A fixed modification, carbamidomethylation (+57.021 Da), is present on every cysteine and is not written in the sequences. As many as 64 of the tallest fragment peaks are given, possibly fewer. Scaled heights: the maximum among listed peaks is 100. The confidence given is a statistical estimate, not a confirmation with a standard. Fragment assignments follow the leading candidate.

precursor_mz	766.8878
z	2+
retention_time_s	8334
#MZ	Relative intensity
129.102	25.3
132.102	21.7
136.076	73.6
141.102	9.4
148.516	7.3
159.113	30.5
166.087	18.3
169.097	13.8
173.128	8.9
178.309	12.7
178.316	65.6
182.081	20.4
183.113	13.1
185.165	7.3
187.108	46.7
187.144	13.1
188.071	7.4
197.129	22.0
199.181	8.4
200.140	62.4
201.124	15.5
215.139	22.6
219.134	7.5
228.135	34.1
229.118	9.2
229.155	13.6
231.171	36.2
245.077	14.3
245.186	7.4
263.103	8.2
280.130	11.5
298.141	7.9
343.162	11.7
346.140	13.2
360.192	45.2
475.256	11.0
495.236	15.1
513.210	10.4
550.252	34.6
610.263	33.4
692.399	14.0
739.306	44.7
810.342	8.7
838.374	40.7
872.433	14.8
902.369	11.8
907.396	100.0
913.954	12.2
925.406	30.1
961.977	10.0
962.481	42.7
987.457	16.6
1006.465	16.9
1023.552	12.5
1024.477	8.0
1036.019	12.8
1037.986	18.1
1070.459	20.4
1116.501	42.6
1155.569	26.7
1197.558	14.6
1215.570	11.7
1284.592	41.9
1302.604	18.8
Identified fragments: 132.102 -> y1+, 231.171 -> y2+, 1155.569 -> y11+, 215.139 -> b2+, 475.256 -> b4+, 872.433 -> b8+, 987.457 -> b9+, 1116.501 -> b10+, 1215.570 -> b11+, 1302.604 -> b12+, 197.129 -> b2-H2O+, 360.192 -> b3-H2O+, 1197.558 -> b11-H2O+, 1284.592 -> b12-H2O+, 187.144 -> a2+, 495.236 -> int PPGGW, 513.210 -> int PGGWD, 610.263 -> int PPGGWD, 136.076 -> imm. Y
Best candidate: LTYPPGGWDEVSVL (99%)
Mods: none
Formula: C72H105N15O22
Calculated mass: 1531.7559 Da
Precursor mass error: +3.4 ppm
Bond coverage: 9 of 13
Protein match: Ephrin type-B receptor 6 (EPHB6, O15197)
Residues: 49-62
Protein's organism: Homo sapiens
Precursor neutral mass: 1531.761 Da
Order taken from the database: L1-T2, P5-W8

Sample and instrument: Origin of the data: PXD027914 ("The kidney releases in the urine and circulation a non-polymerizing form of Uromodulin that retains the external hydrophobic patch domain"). The biological material was derived from Homo sapiens. Recorded for this sample: method: Orbitrap Fusion Lumos, chymotrypsin digest, EThcD. The digest was prepared with chymotrypsin. Frag. method: HCD.